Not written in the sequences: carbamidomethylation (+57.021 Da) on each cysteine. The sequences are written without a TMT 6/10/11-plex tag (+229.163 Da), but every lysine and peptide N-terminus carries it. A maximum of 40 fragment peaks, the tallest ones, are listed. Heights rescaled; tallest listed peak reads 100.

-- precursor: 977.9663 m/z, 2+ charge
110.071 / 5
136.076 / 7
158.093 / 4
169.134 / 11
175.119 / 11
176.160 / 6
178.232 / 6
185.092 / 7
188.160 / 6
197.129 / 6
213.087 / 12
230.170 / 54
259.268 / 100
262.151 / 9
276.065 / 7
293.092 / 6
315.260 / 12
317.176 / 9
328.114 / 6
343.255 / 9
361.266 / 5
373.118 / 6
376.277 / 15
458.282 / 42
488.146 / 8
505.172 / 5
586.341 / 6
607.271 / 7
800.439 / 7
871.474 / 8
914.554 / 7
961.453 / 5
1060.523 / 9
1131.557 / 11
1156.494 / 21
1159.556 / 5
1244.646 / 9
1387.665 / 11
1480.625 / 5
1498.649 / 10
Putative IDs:
- INQVDAWYESEESR: 0.90
Precursor mass error: -4.6 ppm
Share of listed intensity explained: 30%
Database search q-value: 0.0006
Protein match: Menaquinol:cytochrome c reductase iron-sulfur subunit (qcrA, P46911)
Residues: 69-82
Observed mass: 1953.918 Da
Order not shown by the fragments: Q3-D5, A6-E9, S10-E12
Identified fragments:
110.071 / 5 ?
136.076 / 7 imm. Y
158.093 / 4 y1-NH3
169.134 / 11 ?
175.119 / 11 y1
176.160 / 6 ?
178.232 / 6 ?
185.092 / 7 ?
188.160 / 6 ?
197.129 / 6 ?
213.087 / 12 ?
230.170 / 54 cleaved tag
259.268 / 100 ?
262.151 / 9 y2
276.065 / 7 ?
293.092 / 6 ?
315.260 / 12 a1
317.176 / 9 ?
328.114 / 6 ?
343.255 / 9 b1
361.266 / 5 ?
373.118 / 6 ?
376.277 / 15 ?
458.282 / 42 ?
488.146 / 8 ?
505.172 / 5 ?
586.341 / 6 ?
607.271 / 7 y5
800.439 / 7 ?
871.474 / 8 ?
914.554 / 7 ?
961.453 / 5 ?
1060.523 / 9 ?
1131.557 / 11 ?
1156.494 / 21 y9
1159.556 / 5 ?
1244.646 / 9 ?
1387.665 / 11 ?
1480.625 / 5 y12-H2O
1498.649 / 10 y12

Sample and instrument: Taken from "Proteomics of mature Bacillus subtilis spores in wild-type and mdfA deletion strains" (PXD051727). The sample material stems from Bacillus subtilis PY79. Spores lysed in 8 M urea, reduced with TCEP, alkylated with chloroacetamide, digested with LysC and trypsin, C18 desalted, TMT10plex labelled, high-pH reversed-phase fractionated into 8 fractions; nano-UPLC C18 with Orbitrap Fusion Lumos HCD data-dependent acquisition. Recorded for this sample: strain: PY79; material: mature spores; extract: high pH reversed-phase peptide fraction; fraction: 1. The protease used was trypsin.